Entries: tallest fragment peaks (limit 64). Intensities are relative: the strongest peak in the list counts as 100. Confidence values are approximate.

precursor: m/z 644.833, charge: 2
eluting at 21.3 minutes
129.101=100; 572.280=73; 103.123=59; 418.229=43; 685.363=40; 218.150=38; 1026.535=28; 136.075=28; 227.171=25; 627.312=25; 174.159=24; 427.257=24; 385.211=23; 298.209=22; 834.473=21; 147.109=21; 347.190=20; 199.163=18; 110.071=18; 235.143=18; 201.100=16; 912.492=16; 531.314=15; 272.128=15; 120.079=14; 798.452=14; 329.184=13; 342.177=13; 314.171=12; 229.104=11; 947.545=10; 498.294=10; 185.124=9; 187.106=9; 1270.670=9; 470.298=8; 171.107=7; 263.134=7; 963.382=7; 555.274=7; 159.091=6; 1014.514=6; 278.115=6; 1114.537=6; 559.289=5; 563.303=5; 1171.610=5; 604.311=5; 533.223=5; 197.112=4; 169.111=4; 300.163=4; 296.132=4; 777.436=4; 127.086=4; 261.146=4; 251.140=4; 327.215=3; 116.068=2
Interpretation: VYNNLLPEGNR
Confidence: 99%
Bond coverage: 5 of 10; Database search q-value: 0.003; Precursor neutral mass: 1287.651 Da
Fragment matches: imm. Y = 136.075; a2 = 235.143; int. NNL = 342.177; y5 = 572.280; b5 = 604.311; y6 = 685.363; y7 = 798.452; y8 = 912.492; y9 = 1026.535

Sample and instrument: Proteins were proteolysed with trypsin.